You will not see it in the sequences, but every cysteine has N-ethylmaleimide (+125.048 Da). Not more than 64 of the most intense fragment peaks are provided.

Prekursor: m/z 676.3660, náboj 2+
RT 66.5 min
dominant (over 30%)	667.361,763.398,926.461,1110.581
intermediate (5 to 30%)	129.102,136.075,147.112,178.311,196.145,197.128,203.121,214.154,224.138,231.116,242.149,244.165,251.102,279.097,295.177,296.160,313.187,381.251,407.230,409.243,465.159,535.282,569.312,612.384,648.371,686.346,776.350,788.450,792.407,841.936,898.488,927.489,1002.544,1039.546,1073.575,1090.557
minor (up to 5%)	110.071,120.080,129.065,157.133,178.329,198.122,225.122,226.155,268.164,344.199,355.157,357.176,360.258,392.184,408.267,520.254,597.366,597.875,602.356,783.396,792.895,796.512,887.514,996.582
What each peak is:
147.112,y(1)
244.165,y(2)
407.230,y(3)
535.282,y(4)
648.371,y(5)
763.398,y(6)
926.461,y(7)
1039.546,y(8)
1110.581,y(9)
242.149,b(2)
313.187,b(3)
129.102,y(1)-H2O
226.155,y(2)-H2O
224.138,b(2)-H2O
225.122,b(2)-NH3
295.177,b(3)-H2O
296.160,b(3)-NH3
409.243,b(4)-NH3
686.346,b(6)-H2O
927.489,b(8)-H2O
1090.557,b(9)-H2O
214.154,a(2)
667.361,parent-H2O(2+)
251.102,YD-CO internal
279.097,YD internal
357.176,DIQ internal
392.184,LYD internal
136.075,immonium Y
ID: QLALYDIQYPK, 0.99
Mods: none
Elemental formula: C64H98N14O18
Mass error: -0.7 ppm
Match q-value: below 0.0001

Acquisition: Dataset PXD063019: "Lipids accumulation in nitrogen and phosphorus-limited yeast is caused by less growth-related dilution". Species listed for the study: Yarrowia lipolytica and Rhodotorula toruloides. Conditions of this sample: strain: IFO0880; material: cells; method: label-free data-dependent acquisition, Orbitrap Fusion Lumos. The peptides come from proteins digested with trypsin. The method of fragmentation was HCD.